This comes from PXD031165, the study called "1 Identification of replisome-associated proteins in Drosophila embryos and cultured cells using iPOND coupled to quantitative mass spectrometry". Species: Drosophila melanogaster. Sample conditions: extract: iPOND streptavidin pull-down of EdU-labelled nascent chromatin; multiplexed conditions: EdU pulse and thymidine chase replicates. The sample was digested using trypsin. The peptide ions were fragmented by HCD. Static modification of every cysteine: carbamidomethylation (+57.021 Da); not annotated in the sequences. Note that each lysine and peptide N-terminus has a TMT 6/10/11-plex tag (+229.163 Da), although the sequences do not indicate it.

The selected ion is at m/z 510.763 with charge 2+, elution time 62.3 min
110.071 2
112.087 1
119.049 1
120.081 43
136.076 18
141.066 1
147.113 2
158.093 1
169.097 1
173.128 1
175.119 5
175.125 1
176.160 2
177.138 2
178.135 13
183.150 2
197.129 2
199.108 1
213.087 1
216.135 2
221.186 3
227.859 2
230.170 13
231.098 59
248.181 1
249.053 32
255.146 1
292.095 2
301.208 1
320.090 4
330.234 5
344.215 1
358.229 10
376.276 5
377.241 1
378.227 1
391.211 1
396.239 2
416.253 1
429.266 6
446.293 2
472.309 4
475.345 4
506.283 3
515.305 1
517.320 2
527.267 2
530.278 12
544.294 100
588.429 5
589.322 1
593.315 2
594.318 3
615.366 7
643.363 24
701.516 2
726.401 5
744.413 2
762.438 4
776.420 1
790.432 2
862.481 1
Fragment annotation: 231.10 is y2 +PD, 358.23 is b1 +Q, 429.27 is b2 +A, 544.29 is b3 +D, 643.36 is b4 +V, 790.43 is b5 +F, 213.09 is y2-H2O, 527.27 is b3-NH3, 330.23 is a1, 615.37 is a4, 762.44 is a5, 120.08 is F immonium, 230.17 is whole tag
Ranked matches:
* QADVFPD (0.85)
Calculated monoisotopic mass: 1019.5127 Da
Share of listed intensity explained: 62%
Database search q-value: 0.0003
Protein: Probable methylcrotonoyl-CoA carboxylase beta chain, mitochondrial (Mccc2, Q9V9A7)
Residues: 180-186
Specificity: one end was not made by the enzyme